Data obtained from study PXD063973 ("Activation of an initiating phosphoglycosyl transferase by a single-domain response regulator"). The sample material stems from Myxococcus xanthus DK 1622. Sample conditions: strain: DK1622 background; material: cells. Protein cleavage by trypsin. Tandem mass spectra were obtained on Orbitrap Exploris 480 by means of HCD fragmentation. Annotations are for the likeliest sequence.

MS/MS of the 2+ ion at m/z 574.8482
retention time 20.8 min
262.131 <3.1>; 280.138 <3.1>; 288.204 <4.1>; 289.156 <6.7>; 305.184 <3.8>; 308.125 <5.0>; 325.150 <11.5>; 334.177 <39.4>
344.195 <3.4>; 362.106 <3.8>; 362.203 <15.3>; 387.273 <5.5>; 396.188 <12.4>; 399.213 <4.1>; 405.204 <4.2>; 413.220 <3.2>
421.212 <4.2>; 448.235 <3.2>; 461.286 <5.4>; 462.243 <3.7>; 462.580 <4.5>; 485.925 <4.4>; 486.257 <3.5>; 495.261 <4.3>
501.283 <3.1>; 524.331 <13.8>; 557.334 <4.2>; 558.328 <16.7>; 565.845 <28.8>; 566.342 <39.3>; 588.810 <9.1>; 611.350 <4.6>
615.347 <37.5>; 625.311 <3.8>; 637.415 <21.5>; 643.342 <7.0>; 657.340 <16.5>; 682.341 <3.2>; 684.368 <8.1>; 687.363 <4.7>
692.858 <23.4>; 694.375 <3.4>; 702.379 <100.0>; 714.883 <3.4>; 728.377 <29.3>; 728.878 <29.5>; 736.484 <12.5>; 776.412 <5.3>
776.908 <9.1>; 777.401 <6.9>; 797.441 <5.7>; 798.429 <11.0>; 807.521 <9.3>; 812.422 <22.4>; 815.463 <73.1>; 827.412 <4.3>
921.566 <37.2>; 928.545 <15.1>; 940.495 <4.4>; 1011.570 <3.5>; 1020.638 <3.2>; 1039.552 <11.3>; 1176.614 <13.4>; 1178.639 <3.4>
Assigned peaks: y2 +LR (288.204) | y3 +V (387.273) | y4 +H (524.331) | y5 +L (637.415) | y6 +V (736.484) | y7 +A (807.521) | y8 +N (921.566) | y8^2 (461.286) | y9 +V (1020.638) | b4 (413.220) | b3-NH3 (325.150) | b4-NH3 (396.188) | b5-NH3 (495.261) | p-H2O^2 (565.845) | p-NH3^2 (566.342)
Peptide: QVNAVLHVLR
Conf.: very high
Precursor error: -0.6 ppm
Intensity explained: 26%
Cleavages seen: 8 of 9
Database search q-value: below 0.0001
Precursor neutral mass: 1147.682 Da
Order not shown by the fragments: L9-R10
Apparently also in the isolation window: GYIISGPVGTGK [z=2] - y3 (305.184) | b3 (334.177) | y4 (362.203) | y6 (558.328) | y7 (615.347) | y8 (702.379) | y9 (815.463) | y10 (928.545)